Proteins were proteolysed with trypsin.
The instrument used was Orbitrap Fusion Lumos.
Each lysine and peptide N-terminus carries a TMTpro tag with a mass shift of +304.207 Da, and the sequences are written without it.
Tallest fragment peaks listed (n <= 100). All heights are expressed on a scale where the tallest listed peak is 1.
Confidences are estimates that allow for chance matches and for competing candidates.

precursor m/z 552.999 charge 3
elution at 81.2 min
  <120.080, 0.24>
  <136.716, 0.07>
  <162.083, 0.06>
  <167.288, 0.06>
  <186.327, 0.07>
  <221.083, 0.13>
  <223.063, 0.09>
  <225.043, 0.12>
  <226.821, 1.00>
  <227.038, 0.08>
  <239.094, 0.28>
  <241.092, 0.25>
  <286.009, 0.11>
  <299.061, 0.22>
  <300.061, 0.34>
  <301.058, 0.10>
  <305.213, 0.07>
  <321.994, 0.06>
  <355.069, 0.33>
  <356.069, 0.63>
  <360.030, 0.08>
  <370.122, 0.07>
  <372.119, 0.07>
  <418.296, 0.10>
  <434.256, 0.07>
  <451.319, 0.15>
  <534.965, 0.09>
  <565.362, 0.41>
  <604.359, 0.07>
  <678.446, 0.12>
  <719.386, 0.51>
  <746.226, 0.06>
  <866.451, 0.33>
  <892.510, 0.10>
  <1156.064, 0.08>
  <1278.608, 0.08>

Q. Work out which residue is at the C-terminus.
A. Lysine, written K.

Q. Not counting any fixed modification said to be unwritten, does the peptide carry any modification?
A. Modifications to report: none.

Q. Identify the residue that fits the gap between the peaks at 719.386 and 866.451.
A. The peaks are 147.065 apart, matching phenylalanine (F) with residue mass 147.068.

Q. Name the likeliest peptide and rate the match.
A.
- EVADFLINK	almost certain

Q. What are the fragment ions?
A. 719.386 (b4); 565.362 (y2); 866.451 (b5); 120.080 (Imm-F); 451.319 (y1); 678.446 (y3); 305.213 (tag ion); 434.256 (b1); 604.359 (b3)

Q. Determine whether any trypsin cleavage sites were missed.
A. No.

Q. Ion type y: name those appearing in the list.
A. y1, y2 and y3.

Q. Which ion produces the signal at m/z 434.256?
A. The ion observed at m/z 434.256 is b1. It represents the first residue (E), charge 1+.